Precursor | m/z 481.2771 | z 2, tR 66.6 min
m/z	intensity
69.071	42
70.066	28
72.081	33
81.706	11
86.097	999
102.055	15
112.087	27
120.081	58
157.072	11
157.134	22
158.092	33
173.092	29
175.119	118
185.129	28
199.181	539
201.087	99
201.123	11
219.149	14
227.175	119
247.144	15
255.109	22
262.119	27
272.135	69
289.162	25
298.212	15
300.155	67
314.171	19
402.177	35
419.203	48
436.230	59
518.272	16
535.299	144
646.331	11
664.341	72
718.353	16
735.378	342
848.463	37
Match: IIAEVFNR
Estimated probability: 0.99
Formula: C44H72N12O12 | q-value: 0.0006 | Observed mass: 960.540 Da | Termini: one end was not made by the enzyme
Peak identities: 72.081 is Imm-V | 86.097 is Imm-L/I | 102.055 is Imm-E | 112.087 is Imm-R-NH3 | 120.081 is Imm-F | 157.134 is internal IA-CO | 158.092 is y1-NH3 | 173.092 is internal AE-CO | 175.119 is y1 | 185.129 is internal IA | 199.181 is a2 | 201.087 is internal AE | 219.149 is internal VF-CO | 227.175 is b2 | 247.144 is internal VF | 262.119 is internal FN | 272.135 is y2-NH3 | 289.162 is y2 | 298.212 is b3 | 300.155 is internal AEV | 314.171 is internal IAE | 419.203 is y3-NH3 | 436.230 is y3 | 518.272 is y4-NH3 | 535.299 is y4 | 646.331 is y5-H2O | 664.341 is y5 | 718.353 is y6-NH3 | 735.378 is y6 | 848.463 is y7

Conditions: Source organism: Staphylococcus aureus. The study asks how a phage-resistant clinical Staphylococcus aureus strain of sequence type 239 responds to infection with a Herelleviridae phage. Exponential cultures were either infected with phage vB_SauM-515A1 at MOI 10 or left uninfected for 30 min, in three biological replicates, and analysed by proteomics alongside transcriptomics. Sample conditions: strain: SA191REV (sequence type 239); material: cells; medium: LB. The peptides result from digestion with trypsin. Instrument: Q Exactive HF.